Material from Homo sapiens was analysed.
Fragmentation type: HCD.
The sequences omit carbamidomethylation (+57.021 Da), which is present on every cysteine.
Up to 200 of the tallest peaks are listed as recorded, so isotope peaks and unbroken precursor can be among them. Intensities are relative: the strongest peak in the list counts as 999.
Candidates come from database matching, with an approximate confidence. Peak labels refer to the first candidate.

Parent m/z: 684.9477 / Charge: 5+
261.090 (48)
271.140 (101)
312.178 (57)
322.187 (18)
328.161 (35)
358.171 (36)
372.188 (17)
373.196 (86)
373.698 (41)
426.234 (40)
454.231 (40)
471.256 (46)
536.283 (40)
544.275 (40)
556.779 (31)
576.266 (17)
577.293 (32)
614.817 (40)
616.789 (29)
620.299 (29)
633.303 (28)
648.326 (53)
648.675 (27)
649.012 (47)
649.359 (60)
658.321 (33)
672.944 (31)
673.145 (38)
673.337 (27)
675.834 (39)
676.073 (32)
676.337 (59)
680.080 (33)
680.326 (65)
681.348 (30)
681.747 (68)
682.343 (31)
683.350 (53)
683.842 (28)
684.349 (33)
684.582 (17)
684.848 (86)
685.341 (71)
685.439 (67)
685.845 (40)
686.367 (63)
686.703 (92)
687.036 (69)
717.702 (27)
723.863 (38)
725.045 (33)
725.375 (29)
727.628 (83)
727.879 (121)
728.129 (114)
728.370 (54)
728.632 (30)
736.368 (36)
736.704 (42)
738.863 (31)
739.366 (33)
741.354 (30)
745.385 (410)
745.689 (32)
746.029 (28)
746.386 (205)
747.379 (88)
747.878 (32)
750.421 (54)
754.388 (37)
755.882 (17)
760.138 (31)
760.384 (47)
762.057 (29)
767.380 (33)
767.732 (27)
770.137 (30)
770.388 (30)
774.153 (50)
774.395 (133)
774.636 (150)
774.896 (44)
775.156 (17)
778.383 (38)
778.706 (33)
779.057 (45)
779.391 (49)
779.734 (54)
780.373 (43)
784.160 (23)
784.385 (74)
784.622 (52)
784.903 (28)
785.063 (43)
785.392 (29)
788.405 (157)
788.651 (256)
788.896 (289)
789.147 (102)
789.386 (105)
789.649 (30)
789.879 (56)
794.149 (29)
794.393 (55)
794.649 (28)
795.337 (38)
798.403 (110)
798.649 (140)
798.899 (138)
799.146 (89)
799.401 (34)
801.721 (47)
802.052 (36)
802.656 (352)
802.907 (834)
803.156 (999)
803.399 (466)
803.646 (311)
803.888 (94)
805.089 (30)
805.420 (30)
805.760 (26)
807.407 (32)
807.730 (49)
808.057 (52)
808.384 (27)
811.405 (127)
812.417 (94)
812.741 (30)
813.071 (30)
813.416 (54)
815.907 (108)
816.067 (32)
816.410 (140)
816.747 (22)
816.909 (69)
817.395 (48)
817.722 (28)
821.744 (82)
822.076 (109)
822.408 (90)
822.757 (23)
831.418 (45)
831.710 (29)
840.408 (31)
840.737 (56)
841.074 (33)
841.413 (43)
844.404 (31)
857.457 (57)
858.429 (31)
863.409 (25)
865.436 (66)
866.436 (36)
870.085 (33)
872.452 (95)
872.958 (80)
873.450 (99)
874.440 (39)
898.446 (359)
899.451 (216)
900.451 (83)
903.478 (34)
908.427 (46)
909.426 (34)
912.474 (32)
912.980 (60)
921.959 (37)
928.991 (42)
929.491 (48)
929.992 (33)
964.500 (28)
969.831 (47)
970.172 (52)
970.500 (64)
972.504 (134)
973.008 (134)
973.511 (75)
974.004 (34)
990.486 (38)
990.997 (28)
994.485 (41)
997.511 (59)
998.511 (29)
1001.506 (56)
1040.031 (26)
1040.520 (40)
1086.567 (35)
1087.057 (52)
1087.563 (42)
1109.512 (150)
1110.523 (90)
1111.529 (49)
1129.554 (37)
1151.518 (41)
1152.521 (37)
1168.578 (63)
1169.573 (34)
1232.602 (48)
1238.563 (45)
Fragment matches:
b3: 271.140
y2: 312.178
b4: 328.161
y6(2+): 373.196
y6(2+)+i: 373.698
y13(3+): 544.275
y9-17(2+): 556.779
y4: 577.293
y10(2+): 614.817
b14-17(2+): 616.789
y5: 648.326
y16(3+): 648.675
y16(3+)+i: 649.012
precursor-18(5+): 681.348
y12-17(2+): 738.863
y12-17(2+)+i: 739.366
y6: 745.385
y6+i: 746.386
y12(2+): 747.379
y12(2+)+i: 747.878
y20(3+): 805.089
y20(3+)+i: 805.420
y20(3+)+2i: 805.760
b24(3+): 807.407
y13(2+): 815.907
y13(2+)+i: 816.410
y13(2+)+2i: 816.909
y14(2+): 872.452
y14(2+)+i: 872.958
y7: 873.450
y15(2+): 928.991
y15(2+)+i: 929.491
y15(2+)+2i: 929.992
y26(3+): 969.831
y26(3+)+i: 970.172
y26(3+)+2i: 970.500
y16(2+): 972.504
y16(2+)+i: 973.008
y16(2+)+2i: 973.511
y16(2+)+3i: 974.004
y8: 1001.506
y18(2+): 1086.567
y9: 1129.554
Assignment: [+43.0058]-GLGGGEGGSHGVIQDLSILHQHVQQQPAQHHR
Assignment confidence: high, 99%
Also possible: none
Elemental formula: C144H226N52O46 | Calculated monoisotopic mass: 3419.6944 Da | Precursor mass error: +2.3 ppm | Cleavages seen: 18 of 31 | Protein's organism: Homo sapiens
Likely also present: LSGNVSGSFTLMR (2+, m/z 684.85): b4 372.188, b5 471.256, y6 754.388, y8 898.446, y9 997.511, y11 1168.578